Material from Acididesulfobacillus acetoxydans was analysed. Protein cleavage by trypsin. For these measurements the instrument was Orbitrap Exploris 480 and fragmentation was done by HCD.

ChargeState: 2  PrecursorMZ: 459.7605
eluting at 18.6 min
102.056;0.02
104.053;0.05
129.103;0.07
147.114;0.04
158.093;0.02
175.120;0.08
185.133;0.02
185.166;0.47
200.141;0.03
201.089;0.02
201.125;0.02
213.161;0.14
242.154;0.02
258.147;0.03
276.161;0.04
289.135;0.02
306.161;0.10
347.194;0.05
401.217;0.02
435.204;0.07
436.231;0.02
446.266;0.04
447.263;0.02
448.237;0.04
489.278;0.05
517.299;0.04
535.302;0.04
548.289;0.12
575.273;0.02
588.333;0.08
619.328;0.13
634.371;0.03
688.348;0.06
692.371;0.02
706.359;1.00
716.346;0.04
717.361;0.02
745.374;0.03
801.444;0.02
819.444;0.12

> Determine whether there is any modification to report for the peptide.
No, none.

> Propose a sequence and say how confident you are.
VLSAIEMR
Confidence: 99%

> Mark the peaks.
y(6) (706.359), a(2) (185.166), b(2) (213.161), y(5) (619.328), y(7) (819.444), y(4) (548.289), y(2) (306.161), y(1) (175.120), y(3) (435.204), y(6)-H2O (688.348), immonium M (104.053), y(2)-NH3 (289.135), y(7)-H2O 2+ (401.217), y(1)-NH3 (158.093), internal LS (201.125), immonium E (102.056)